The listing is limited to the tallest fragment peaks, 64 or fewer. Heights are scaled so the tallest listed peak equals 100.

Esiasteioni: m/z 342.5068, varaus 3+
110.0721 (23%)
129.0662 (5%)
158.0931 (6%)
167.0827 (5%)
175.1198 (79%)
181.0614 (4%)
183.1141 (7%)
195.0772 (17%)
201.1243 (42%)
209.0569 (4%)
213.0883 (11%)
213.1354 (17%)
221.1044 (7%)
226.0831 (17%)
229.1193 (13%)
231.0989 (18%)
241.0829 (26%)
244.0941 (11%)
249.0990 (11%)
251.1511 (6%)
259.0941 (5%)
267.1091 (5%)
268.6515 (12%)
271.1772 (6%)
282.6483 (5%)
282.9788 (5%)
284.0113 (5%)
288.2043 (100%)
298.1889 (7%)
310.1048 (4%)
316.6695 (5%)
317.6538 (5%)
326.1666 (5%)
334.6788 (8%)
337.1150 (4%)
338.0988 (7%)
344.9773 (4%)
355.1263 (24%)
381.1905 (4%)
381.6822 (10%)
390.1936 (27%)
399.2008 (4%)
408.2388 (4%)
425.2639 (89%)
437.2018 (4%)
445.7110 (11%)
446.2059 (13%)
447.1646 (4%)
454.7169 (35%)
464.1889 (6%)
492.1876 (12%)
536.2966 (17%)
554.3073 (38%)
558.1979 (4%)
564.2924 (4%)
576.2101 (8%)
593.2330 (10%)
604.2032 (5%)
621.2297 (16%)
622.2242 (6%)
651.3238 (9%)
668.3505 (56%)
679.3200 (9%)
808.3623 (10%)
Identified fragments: [(288.20, "y2"), (425.26, "y3"), (175.12, "y1"), (668.35, "y5"), (201.12, "a2"), (554.31, "y4"), (454.72, "y7-18^2"), (390.19, "y6-18^2"), (241.08, "int EE-18"), (110.07, "immonium H"), (231.10, "int EE-28"), (226.08, "int EN-18"), (536.30, "y4-18"), (213.14, "y3^2"), (229.12, "b2"), (268.65, "y4-18^2"), (244.09, "int EN"), (249.10, "int EH-18"), (651.32, "y5-17"), (334.68, "y5^2"), (158.09, "y1-17"), (271.18, "y2-17"), (251.15, "int HL"), (259.09, "int EE"), (326.17, "y5-17^2"), (267.11, "int EH"), (408.24, "y3-17"), (399.20, "y6^2")]
Candidate: VEENEHLR
P(correct): 99%
Molecular formula: C42H68N14O16 | Theoretical neutral mass: 1024.4938 Da | Precursor mass error: +4.7 ppm | Bonds covered: 6 of 7 | Protein: EF-hand and coiled-coil domain-containing protein 1 (EFCC1, Q9HA90) | Location: 490-497 | Organism: Homo sapiens | Residues the ladder does not order: V1-E2

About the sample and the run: Taxon: Homo sapiens. The peptides come from proteins digested with trypsin. Fragmentation was done with HCD.